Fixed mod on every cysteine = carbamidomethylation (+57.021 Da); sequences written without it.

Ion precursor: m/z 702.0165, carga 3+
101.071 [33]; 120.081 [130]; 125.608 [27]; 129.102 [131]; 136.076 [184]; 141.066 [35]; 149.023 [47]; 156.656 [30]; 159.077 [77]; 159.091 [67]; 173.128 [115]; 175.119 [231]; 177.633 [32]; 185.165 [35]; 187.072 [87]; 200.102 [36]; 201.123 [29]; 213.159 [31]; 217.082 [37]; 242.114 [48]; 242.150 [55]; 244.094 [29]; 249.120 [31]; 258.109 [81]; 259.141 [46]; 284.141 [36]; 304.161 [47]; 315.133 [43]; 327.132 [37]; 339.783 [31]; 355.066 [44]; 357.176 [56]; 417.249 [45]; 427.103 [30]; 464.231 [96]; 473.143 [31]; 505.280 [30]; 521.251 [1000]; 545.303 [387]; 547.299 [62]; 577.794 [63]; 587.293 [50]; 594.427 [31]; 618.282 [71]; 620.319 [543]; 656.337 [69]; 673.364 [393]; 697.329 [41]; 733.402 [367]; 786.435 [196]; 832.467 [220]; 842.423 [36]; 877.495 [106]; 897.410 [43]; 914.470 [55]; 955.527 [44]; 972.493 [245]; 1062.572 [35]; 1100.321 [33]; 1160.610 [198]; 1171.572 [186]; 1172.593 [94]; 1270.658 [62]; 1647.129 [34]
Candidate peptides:
#1 GTTYYFTVAQDALQGALER 99%
Molecular formula: C94H142N24O31
Theoretical neutral mass: 2103.0273 Da
Precursor mass error: +0.2 ppm
Matched intensity: 31%
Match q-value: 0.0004
Taxon: Trypanosoma brucei
Residues whose order the peaks leave open: G1-T2, T3-T7, V8-A12, G15-A16
Peak assignments:
m/z 175.12: y(1) +R
m/z 304.16: y(2) +E
m/z 417.25: y(3) +L
m/z 545.30: y(5) +GA
m/z 673.36: y(6) +Q
m/z 786.44: y(7) +L
m/z 1270.66: y(12)
m/z 159.08: b(2) +GT
m/z 656.34: y(6)-NH3
m/z 577.79: y(11)-NH3++
m/z 141.07: b(2)-H2O
m/z 242.11: b(3)-H2O
m/z 242.15: int GAL
m/z 315.13: int AQD
m/z 101.07: imm. Q
m/z 120.08: imm. F
m/z 136.08: imm. Y

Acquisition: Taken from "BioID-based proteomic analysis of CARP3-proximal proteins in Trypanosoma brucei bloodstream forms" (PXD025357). Source organism: Trypanosoma brucei. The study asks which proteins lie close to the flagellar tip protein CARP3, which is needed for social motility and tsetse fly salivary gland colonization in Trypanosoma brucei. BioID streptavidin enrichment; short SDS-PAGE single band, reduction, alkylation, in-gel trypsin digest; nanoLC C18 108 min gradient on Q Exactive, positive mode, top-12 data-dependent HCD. Protease: trypsin. Acquisition was done on Q Exactive. Processing: isotope clusters collapsed and converted to charge 1; other peaks left as measured.